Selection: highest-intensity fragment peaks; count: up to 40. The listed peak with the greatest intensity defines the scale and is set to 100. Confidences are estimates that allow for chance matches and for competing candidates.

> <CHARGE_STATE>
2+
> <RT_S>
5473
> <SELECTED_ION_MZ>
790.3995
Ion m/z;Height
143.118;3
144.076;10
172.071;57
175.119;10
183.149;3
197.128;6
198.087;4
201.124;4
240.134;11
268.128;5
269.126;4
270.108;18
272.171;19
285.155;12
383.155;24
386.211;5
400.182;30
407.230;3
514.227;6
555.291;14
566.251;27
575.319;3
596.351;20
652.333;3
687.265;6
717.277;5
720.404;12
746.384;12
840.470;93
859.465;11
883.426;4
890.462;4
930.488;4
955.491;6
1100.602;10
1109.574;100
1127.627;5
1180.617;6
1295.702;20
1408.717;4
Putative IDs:
* (+43.01)-QIDAPGDPFPLNPR (prob. 0.99)
Modifications: carbamylation on the N-terminus | Monoisotopic mass: 1578.7791 Da | Precursor error: +3.4 ppm | Bonds covered: 10 of 13 | Observed mass: 1578.784 Da | Residues the ladder does not order: P5-G6, P8-F9, P10-L11
Labelled peaks:
144.08 → a1
172.07 → b1
175.12 → y1
268.13 → b2-NH3
270.11 → internal-PGD
272.17 → y2
285.16 → b2
383.16 → b3-NH3
386.21 → y3
400.18 → b3
514.23 → internal-PGDPF
555.29 → y10²⁺
596.35 → y5
840.47 → y7
955.49 → y8
1109.57 → y10
1180.62 → y11
1408.72 → y13

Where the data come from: The biological material was derived from Homo sapiens. Recorded for this sample: strain: NB4; material: cells; medium: RPMI-1640; method: label-free nanoLC-MS/MS, Q Exactive, Top10 HCD. Enzyme: trypsin. Peptide fragmentation: HCD.